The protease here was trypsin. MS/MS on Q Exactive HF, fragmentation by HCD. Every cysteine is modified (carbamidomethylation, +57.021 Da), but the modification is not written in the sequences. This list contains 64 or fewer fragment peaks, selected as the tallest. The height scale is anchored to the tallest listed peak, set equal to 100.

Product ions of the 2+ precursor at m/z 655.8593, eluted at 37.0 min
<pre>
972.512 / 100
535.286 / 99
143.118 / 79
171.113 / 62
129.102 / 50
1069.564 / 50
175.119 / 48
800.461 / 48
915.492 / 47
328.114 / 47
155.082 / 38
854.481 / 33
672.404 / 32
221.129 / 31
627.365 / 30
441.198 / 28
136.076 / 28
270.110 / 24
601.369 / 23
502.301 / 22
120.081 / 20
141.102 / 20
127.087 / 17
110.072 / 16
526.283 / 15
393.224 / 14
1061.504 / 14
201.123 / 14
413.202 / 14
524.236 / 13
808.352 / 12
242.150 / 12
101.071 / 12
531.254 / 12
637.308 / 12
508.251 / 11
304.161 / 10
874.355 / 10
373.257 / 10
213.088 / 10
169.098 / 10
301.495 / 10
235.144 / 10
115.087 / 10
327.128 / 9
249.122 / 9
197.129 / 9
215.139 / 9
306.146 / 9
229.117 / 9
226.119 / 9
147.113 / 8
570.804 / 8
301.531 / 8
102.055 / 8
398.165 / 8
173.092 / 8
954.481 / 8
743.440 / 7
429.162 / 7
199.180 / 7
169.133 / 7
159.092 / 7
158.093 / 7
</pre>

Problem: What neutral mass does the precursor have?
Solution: (m/z − 1.00728) × 2 = 1309.704 Da.

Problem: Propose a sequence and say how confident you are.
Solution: GIAPGN[+0.9840]GAAVEVVR (confidence 0.99)

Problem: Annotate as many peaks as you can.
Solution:
102.06: imm E
127.09: int(PG-CO)
141.10: int(AP-CO)
143.12: a2+
155.08: int(PG)
158.09: y1-NH3+
169.10: int(AP)
171.11: b2+
175.12: y1+
201.12: int(VE-CO)
226.12: int(APG)
229.12: int(VE)
242.15: b3+
270.11: int(PGN[+0.9840])
327.13: int(PGN[+0.9840]G)
373.26: y3+
398.17: int(PGN[+0.9840]GA)
502.30: y4+
526.28: y11-H2O++
535.29: y11++
570.80: y12++
601.37: y5+
672.40: y6+
743.44: y7+
800.46: y8+
915.49: y9+
972.51: y10+
1069.56: y11+